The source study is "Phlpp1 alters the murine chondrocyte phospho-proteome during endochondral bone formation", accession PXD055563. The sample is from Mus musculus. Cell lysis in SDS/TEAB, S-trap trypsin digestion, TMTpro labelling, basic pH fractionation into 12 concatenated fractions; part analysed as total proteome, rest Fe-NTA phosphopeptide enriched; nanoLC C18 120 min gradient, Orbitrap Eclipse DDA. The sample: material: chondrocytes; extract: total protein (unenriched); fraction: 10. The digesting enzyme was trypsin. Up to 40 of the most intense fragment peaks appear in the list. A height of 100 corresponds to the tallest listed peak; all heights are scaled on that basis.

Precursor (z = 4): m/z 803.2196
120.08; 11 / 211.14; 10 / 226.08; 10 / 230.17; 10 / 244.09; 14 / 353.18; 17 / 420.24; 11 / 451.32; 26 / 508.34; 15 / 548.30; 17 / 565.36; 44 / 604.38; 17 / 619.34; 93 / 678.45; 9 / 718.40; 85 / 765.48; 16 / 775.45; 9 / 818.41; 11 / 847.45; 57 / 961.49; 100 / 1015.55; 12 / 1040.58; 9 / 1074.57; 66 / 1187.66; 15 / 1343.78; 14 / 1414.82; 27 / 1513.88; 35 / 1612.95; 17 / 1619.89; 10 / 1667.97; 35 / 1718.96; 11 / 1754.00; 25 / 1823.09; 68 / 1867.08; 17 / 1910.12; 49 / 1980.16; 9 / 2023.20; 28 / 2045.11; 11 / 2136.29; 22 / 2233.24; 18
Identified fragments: no ion series assigned
Likeliest peptide: no confident match
Observed mass: 3208.849 Da